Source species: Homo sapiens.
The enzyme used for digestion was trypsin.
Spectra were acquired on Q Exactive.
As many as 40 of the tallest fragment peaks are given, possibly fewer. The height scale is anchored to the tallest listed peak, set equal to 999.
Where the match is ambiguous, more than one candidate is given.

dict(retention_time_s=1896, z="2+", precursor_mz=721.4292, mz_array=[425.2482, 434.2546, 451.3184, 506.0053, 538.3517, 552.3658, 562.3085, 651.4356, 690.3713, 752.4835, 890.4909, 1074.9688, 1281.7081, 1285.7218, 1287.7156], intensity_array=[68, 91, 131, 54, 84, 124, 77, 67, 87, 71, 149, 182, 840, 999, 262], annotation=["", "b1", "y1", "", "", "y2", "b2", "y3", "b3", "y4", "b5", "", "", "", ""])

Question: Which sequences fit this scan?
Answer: [TMTpro]-EQQTVTK[TMTpro] (confidence 99%)

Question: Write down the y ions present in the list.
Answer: y1, y2, y3 and y4.

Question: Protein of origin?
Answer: Uveal autoantigen with coiled-coil domains and ankyrin repeats (UACA, Q9BZF9), residues 1145 to 1151.